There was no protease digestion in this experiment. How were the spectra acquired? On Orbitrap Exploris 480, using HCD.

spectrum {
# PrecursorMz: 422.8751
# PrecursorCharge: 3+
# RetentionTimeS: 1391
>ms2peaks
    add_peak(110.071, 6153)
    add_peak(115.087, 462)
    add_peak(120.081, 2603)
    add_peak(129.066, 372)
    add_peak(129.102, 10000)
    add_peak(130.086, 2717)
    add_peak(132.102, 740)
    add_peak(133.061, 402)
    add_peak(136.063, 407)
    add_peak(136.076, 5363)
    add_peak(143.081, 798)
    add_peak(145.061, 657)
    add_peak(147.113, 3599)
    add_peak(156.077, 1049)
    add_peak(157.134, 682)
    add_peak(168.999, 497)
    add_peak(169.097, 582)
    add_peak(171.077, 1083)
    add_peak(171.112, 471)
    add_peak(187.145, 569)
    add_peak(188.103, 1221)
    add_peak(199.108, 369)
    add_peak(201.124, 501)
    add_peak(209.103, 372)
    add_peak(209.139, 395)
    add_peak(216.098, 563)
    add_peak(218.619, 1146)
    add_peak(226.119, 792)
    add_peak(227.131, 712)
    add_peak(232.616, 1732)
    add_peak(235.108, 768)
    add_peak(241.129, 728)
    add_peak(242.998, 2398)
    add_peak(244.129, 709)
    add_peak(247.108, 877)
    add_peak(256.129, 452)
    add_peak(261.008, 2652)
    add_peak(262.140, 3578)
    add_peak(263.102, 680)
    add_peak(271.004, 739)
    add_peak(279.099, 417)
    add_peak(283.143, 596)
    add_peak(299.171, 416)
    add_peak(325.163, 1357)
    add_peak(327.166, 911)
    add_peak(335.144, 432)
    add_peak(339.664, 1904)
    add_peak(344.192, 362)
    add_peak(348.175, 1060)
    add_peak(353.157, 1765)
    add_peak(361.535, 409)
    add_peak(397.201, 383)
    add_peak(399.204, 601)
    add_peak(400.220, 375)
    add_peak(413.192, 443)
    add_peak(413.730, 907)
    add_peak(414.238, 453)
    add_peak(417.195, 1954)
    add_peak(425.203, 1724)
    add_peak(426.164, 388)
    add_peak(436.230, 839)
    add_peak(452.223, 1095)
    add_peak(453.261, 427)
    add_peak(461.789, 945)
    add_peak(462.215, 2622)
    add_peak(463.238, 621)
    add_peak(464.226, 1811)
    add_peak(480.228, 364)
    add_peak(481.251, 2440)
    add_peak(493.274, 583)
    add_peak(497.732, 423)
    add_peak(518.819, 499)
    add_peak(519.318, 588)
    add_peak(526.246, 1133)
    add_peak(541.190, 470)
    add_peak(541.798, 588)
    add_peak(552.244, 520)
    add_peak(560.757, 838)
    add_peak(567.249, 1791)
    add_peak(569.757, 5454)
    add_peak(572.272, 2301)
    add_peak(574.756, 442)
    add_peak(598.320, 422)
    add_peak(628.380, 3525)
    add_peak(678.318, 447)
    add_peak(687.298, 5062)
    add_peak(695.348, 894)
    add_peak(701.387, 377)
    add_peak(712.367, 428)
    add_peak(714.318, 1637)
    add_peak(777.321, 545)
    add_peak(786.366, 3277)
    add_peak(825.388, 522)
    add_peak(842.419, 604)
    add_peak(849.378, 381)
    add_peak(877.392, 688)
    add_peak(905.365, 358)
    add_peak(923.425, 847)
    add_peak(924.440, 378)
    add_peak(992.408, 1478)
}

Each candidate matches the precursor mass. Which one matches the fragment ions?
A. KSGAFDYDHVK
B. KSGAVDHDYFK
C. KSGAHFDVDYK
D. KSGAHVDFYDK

Candidate D: KSGAHVDFYDK. b and y ions matched: 8 for A, 11 for B, 13 for C and 18 for D.

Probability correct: 99%
Identified fragments:
* 147.113 = y1+ +K
* 262.140 = y2+ +D
* 425.203 = y3+ +Y
* 572.272 = y4+ +F
* 687.298 = y5+ +D
* 786.366 = y6+ +V
* 923.425 = y7+ +H
* 462.215 = y7++
* 497.732 = y8++ +A
* 526.246 = y9++ +G
* 569.757 = y10++ +S
* 344.192 = b4+
* 481.251 = b5+ +H
* 241.129 = b5++
* 695.348 = b7+ +VD
* 348.175 = b7++
* 842.419 = b8+ +F
* 560.757 = b10++ +YD
* 129.102 = y1-H2O+
* 130.086 = y1-NH3+
* 244.129 = y2-H2O+
* 335.144 = y5-H2O++
* 199.108 = b2-NH3+
* 256.129 = b3-NH3+
* 327.166 = b4-NH3+
* 463.238 = b5-H2O+
* 464.226 = b5-NH3+
* 232.616 = b5-NH3++
* 678.318 = b7-NH3+
* 339.664 = b7-NH3++
* 825.388 = b8-NH3+
* 552.244 = b10-NH3++
* 417.195 = prec-NH3+++
* 129.066 = int(GA)
* 145.061 = int(SG)
* 209.103 = int(AH)
* 216.098 = int(SGA)
* 235.108 = int(DF-CO)
* 263.102 = int(DF)
* 279.099 = int(YD)
* 353.157 = int(SGAH)
* 426.164 = int(DFY)
* 541.190 = int(DFYD)
* 110.071 = Imm-H
* 120.081 = Imm-F
* 136.076 = Imm-Y